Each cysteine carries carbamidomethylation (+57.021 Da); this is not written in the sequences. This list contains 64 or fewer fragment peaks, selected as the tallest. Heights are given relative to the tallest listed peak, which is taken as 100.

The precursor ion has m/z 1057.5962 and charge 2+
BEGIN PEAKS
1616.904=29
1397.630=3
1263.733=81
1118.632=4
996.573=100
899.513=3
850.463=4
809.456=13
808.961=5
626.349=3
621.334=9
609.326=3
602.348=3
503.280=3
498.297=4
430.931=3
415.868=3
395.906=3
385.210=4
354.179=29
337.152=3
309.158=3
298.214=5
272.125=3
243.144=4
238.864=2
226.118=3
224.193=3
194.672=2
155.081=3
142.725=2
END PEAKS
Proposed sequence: LLAAEPGAQPGLPPTVVDQIK (fairly high, 90%)
Mods: none; Molecular formula: C96H160N24O29; Calculated mass: 2113.1783 Da; Mass error: -0.2 ppm; Cleavages seen: 7 of 20; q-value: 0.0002; Protein: General transcription factor IIH subunit 4 (LOC113501999, A0A7E5WEM2); Location: 386-406; Organism: Trichoplusia ni; Observed mass: 2113.178 Da; Order not shown by the fragments: L1-A3, A4-E5, P6-Q9, P10-L12, P14-V16, D18-K21
Peak assignments:
BEGIN PEAKS
1616.904=29 [y16+]
1397.630=3 [?]
1263.733=81 [y12+]
1118.632=4 [b12+]
996.573=100 [y9+]
899.513=3 [y8+]
850.463=4 [?]
809.456=13 [?]
808.961=5 [y16++]
626.349=3 [?]
621.334=9 [?]
609.326=3 [int PPTVVD]
602.348=3 [y5+]
503.280=3 [y4+]
498.297=4 [b5+]
430.931=3 [?]
415.868=3 [?]
395.906=3 [?]
385.210=4 [int LAAE]
354.179=29 [int PGAQ]
337.152=3 [?]
309.158=3 [?]
298.214=5 [b3+]
272.125=3 [int AAE]
243.144=4 [?]
238.864=2 [?]
226.118=3 [int QP]
224.193=3 [?]
194.672=2 [?]
155.081=3 [int PG]
142.725=2 [?]
END PEAKS

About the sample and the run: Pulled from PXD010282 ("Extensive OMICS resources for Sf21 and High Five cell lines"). Species in the dataset: Spodoptera frugiperda and Trichoplusia ni. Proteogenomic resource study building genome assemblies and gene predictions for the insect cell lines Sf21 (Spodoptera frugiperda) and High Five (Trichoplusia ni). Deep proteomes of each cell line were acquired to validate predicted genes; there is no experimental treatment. Sample details: strain: High Five; material: cells; extract: tryptic peptides, high pH reversed-phase prefractionated; method: MaxQuant Andromeda peak list, HCD FTMS. For digestion, trypsin was used. Fragments with a clear isotope pattern were recalculated as singly charged ions.